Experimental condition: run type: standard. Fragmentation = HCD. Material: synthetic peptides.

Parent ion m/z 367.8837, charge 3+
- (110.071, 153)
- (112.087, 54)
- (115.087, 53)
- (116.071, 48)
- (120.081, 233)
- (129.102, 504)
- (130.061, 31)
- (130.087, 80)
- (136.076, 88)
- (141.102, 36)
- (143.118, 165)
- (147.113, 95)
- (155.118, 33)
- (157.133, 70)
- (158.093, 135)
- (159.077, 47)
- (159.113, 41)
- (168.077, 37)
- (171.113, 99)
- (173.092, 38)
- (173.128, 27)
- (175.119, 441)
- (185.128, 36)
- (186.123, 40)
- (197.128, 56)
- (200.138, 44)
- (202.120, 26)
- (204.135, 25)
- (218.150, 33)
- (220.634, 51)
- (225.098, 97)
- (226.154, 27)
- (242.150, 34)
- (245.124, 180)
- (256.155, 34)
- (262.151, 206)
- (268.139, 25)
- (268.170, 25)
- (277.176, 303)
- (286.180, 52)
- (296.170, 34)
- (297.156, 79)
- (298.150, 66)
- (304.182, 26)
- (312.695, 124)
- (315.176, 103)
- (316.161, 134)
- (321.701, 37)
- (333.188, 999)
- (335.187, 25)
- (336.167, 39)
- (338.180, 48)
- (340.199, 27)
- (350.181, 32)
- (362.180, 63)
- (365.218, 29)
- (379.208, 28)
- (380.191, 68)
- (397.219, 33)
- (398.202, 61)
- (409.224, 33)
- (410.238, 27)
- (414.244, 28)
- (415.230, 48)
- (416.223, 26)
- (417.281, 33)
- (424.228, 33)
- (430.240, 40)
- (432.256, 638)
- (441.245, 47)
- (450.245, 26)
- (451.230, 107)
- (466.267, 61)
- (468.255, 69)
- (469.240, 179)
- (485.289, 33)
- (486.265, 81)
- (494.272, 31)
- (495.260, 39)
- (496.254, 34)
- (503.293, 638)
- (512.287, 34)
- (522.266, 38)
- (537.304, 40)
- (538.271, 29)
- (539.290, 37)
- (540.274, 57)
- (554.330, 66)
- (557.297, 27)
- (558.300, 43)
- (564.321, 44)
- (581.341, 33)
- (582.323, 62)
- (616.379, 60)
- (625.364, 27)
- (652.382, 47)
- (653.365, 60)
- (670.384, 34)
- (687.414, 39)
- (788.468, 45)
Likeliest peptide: QGKTALAVASR [very high]
Formula: C46H84N16O15
Mass error: -0.8 ppm
Share of listed intensity explained: 57%
Backbone bonds with an ion: 8 of 10
Order not fixed by the main ion series: Q1-K3
Labelled peaks:
  175.119 y1
  262.151 y2
  333.188 y3
  432.256 y4
  503.293 y5
  616.379 y6
  687.414 y7
  788.468 y8
  415.230 b4
  486.265 b5
  670.384 b7
  245.124 y2-17
  315.176 y3-18
  316.161 y3-17
  414.244 y4-18
  168.077 b2-18
  296.170 b3-18
  297.156 b3-17
  397.219 b4-18
  398.202 b4-17
  468.255 b5-18
  469.240 b5-17
  581.341 b6-18
  582.323 b6-17
  652.382 b7-18
  653.365 b7-17
  158.093 a2
  143.118 int(AV-28)
  157.133 int(AL-28)
  159.077 int(AS)
  171.113 int(AV)
  173.092 int(TA)
  185.128 int(AL)
  186.123 int(GK)
  242.150 int(AVA)
  112.087 imm. R-17